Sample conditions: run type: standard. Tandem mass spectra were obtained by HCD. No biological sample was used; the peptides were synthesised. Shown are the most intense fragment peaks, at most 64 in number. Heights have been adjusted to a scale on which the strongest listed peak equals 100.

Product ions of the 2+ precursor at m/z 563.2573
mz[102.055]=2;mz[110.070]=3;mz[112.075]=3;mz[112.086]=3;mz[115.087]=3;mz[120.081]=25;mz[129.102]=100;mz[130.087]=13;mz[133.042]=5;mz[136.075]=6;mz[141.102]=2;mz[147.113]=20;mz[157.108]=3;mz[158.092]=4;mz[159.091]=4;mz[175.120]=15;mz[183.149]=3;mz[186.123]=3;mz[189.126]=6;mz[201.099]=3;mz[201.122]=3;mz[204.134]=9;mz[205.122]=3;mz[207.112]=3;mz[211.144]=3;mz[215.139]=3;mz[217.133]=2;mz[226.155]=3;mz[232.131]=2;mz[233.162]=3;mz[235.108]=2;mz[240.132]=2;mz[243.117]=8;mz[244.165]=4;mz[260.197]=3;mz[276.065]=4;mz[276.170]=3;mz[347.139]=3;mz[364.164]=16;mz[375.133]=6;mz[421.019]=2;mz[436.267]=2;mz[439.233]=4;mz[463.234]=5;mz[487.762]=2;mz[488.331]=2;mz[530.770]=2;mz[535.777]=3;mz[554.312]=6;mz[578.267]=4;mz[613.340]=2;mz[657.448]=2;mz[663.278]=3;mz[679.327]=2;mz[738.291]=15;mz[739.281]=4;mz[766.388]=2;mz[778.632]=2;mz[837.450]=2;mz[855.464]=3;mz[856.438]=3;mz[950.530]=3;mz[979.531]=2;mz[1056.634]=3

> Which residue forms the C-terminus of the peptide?
K, that is, lysine.

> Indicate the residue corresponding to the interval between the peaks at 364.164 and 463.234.
The gap comes to 99.070. The residue that fits is valine (V), residue mass 99.068.

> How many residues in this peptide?
Residue count: 9.

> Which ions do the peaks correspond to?
y1 at 147.11 | y2 at 204.13 | y3 at 364.16 | y4 at 463.23 | y1-H2O at 129.10 | y1-NH3 at 130.09 | y2-H2O at 186.12 | y3-NH3 at 347.14 | b2-H2O at 243.12 | immonium C(cam) at 133.04 | immonium Y at 136.08

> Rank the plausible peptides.
PYNC[+57.0215]KVC[+57.0215]GK (good, 90%)

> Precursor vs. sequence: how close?
We calculate m/z 563.2626, so the error is -9.4 ppm.

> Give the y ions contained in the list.
y1, y2, y3 and y4.

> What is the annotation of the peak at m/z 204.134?
It is y2 at m/z 204.134: the last 2 residues (GK), charge 1+.